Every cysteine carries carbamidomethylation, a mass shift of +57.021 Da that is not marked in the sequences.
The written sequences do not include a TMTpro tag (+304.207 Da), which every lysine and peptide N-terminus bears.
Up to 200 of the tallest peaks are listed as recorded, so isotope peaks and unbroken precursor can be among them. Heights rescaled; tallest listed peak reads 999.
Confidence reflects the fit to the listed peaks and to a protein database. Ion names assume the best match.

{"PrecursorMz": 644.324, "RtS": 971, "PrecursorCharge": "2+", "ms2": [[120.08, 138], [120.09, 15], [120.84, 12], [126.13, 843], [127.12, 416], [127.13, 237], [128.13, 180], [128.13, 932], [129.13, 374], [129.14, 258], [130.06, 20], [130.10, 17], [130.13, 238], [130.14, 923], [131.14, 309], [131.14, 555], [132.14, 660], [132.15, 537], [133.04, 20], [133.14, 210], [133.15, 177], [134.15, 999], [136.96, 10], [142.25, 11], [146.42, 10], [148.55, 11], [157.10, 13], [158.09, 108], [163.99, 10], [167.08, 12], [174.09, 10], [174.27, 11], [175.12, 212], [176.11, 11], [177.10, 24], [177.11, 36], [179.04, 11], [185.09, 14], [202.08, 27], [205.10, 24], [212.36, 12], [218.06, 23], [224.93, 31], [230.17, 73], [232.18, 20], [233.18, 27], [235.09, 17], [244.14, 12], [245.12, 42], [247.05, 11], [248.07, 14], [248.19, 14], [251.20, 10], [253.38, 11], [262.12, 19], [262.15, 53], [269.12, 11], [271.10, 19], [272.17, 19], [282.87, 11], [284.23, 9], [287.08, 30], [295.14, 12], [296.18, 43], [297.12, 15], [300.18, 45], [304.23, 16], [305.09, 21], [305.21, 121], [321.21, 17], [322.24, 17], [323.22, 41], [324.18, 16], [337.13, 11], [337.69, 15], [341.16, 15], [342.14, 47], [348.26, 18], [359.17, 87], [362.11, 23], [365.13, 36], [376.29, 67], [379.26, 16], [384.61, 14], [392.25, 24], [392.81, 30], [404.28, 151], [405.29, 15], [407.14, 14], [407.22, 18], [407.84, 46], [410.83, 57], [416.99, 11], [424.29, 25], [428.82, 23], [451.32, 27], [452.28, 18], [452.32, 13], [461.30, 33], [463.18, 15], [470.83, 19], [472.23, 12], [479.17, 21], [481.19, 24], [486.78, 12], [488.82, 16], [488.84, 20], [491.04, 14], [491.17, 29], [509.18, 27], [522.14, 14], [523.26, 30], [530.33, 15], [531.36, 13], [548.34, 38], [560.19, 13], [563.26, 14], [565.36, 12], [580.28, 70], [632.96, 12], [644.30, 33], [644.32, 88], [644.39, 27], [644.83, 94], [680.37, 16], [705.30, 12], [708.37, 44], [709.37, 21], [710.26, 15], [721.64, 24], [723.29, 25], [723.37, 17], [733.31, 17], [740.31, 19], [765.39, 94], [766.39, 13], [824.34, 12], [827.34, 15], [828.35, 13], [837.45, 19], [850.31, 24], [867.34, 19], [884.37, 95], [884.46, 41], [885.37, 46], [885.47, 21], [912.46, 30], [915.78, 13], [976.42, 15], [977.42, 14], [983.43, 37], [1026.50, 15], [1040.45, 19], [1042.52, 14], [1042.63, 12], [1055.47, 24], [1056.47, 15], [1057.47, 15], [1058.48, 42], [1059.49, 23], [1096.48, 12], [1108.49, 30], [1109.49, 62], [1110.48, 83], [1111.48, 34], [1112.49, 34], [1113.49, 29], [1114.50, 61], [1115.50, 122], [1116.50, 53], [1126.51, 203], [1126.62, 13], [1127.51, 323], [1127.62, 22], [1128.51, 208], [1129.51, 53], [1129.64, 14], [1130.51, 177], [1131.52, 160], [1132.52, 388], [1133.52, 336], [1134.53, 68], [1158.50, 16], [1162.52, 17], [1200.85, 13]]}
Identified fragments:
134.15 tag reporter
128.13 tag reporter
130.14 tag reporter
126.13 tag reporter
132.14 tag reporter
131.14 tag reporter
132.15 tag reporter
127.12 tag reporter
129.13 tag reporter
131.14 tag reporter
129.14 tag reporter
130.13 tag reporter
127.13 tag reporter
175.12 y1
133.14 tag reporter
128.13 tag reporter
133.15 tag reporter
404.28 b1
120.08 Imm-F
305.21 cleaved tag
158.09 y1-17
884.37 y8
765.39 b5
644.83 parent^2+ isotope
644.32 parent^2+
359.17 y3-17
580.28 y5
376.29 a1
262.15 y2
885.37 y8 isotope
708.37 b4
245.12 y2-17
884.46 a6
548.34 b3
365.13 int(CGF)
461.30 b2
912.46 b6
287.08 int(GSC-18)
523.26 y4
723.29 y6-17
362.11 int(GSCG)
885.47 a6 isotope
479.17 int(CGFN)
305.09 int(GSC)
709.37 b4 isotope
133.04 Imm-C(cam)
867.34 y8-17
740.31 y6
680.37 a4
1026.50 b7
530.33 b3-18
827.34 y7
405.29 b1 isotope
563.26 y5-17
766.39 b5 isotope
828.35 y7 isotope
244.14 y2-18
Candidate: VGSCGFNSR
Confidence in the match: almost certain, 99%
Other possibilities: none
Calculated mass: 1286.6362 Da
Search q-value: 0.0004

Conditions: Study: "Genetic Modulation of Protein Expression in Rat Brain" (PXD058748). Sample from Rattus norvegicus. Recorded for this sample: material: whole brain. Proteolysis was carried out with trypsin. Spectra were recorded on Orbitrap Fusion using HCD fragmentation.